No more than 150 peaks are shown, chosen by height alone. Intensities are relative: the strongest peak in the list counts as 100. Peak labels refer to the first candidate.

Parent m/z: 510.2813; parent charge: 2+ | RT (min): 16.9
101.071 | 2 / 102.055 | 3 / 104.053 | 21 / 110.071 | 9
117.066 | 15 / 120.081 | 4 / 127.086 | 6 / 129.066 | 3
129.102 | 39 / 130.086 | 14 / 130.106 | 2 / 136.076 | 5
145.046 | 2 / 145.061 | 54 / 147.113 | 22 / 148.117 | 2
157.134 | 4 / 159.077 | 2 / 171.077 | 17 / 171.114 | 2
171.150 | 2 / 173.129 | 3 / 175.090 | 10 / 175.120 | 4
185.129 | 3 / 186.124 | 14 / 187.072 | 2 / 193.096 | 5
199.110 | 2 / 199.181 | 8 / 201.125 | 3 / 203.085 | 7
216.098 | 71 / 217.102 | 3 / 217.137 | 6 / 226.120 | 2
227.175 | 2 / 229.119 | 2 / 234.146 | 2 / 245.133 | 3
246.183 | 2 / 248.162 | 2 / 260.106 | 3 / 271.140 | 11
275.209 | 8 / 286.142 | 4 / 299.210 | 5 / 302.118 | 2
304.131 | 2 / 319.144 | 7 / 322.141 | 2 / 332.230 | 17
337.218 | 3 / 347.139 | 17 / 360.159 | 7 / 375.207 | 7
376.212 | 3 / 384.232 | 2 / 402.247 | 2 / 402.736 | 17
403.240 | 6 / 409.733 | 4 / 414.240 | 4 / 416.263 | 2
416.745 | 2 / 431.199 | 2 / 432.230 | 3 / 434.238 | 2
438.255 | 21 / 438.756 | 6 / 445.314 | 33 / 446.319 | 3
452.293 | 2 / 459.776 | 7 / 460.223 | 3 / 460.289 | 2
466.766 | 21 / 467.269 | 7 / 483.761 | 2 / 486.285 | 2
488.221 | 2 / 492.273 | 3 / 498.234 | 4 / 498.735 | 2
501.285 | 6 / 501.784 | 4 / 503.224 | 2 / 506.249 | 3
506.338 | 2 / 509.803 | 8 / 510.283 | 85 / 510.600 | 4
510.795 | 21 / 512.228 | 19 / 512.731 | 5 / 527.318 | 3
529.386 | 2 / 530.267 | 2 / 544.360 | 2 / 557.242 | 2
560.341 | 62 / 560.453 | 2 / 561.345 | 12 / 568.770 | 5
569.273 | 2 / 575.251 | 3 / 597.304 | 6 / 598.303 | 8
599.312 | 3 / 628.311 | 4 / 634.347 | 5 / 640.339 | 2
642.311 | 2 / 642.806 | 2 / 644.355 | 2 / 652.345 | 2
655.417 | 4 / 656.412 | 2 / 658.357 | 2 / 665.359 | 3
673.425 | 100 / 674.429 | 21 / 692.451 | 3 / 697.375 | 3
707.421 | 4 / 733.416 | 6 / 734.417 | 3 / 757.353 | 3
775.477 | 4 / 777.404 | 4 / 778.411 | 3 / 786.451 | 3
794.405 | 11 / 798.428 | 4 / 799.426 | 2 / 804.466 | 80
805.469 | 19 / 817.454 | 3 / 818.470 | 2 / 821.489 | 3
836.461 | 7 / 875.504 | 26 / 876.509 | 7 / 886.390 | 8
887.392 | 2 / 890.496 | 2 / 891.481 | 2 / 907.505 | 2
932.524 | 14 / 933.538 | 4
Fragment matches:
mz,ion
101.071,int. GA-CO
104.053,imm. M
117.066,a2
129.066,int. GA
129.102,y1-H2O
130.086,y1-NH3
130.106,y1-H2O isotope
145.061,b2
147.113,y1
148.117,y1 isotope
171.114,int. LG
175.090,int. AM-CO
186.124,int. GK
201.125,int. ID-CO
203.085,int. AM
216.098,b3
217.102,b3 isotope
217.137,int. MI-CO
229.119,int. ID
245.133,int. MI
260.106,int. GAM
275.209,y2
286.142,int. DLG
299.210,int. LGK
319.144,a4
332.230,y3
337.218,y6(2+)
347.139,b4
360.159,int. MID
402.736,y7(2+)
403.240,y7(2+) isotope
431.199,int. AMID
432.230,a5
438.255,y8(2+)
438.756,y8(2+) isotope
445.314,y4
446.319,y4 isotope
460.223,b5
466.766,y9(2+)
467.269,y9(2+) isotope
510.283,precursor(2+)
557.242,b6-H2O
560.341,y5
561.345,y5 isotope
575.251,b6
655.417,y6-H2O
673.425,y6
674.429,y6 isotope
786.451,y7-H2O
804.466,y7
805.469,y7 isotope
875.504,y8
876.509,y8 isotope
932.524,y9
Plausible peptides:
1. SGAMIDLGKK, probability 99%
Modifications: none
Elemental formula: C43H78N12O14S
Theoretical neutral mass: 1018.5481 Da
Mass error: -0.1 ppm
Share of listed intensity explained: 71%
Bond coverage: 9 of 9
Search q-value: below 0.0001
Protein match: Sulfite oxidase (Celly_3002, F0RCT7)
Protein positions: 302-311
Observed mass: 1018.548 Da
Order not shown by the fragments: none

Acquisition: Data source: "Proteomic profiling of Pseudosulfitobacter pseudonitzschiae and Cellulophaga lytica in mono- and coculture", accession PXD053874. The study covers Cellulophaga lytica and Pseudosulfitobacter pseudonitzschiae. Conditions of this sample: material: cells from agar colonies; medium: RMAR agar (1.2% agar). Proteolysis: trypsin. How were the spectra acquired? On Orbitrap Exploris 480, using HCD.